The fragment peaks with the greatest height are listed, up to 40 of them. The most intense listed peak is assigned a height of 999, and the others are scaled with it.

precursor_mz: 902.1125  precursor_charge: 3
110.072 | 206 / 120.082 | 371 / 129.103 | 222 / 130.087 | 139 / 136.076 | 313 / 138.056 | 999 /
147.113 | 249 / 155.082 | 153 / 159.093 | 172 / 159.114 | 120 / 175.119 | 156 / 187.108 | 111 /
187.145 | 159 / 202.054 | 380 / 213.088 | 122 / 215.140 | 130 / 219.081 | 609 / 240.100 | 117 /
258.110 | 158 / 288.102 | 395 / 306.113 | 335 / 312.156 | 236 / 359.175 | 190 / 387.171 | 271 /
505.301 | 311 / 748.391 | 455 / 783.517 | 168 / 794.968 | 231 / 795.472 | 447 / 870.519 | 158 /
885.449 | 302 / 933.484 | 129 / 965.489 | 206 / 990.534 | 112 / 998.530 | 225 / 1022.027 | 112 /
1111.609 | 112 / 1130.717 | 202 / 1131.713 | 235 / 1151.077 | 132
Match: AM[Oxidation]SVEQLTDVLM[Oxidation]NEILHGADGTSIK (prob. 90%)
Modified residues: oxidation on M2 and oxidation on M12; Theoretical neutral mass: 2703.3095 Da; Matched intensity: 45%; Cleavages seen: 10 of 24; Protein: N-acetyltaurine hydrolase (PTER, Q96BW5); Protein's organism: Homo sapiens; Observed mass: 2703.316 Da
Matched peaks: 219.081: b2; 748.391: y8; 288.102: b3-H2O; 306.113: b3; 505.301: y5; 885.449: y9; 387.171: b4-H2O; 147.113: y1; 998.530: y10; 129.103: y1-H2O; 965.489: y18^2+; 110.072: immonium H; 155.082: b2-CH4SO; 130.087: y1-NH3; 933.484: y18-CH4SO^2+; 1022.027: y19^2+; 1111.609: y11

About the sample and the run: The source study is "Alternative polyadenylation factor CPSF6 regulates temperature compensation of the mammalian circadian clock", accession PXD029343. Species: Homo sapiens. Sample details: strain: U-2 OS; material: cells. Proteins were digested with trypsin. Run on Q Exactive HF, fragmented with HCD.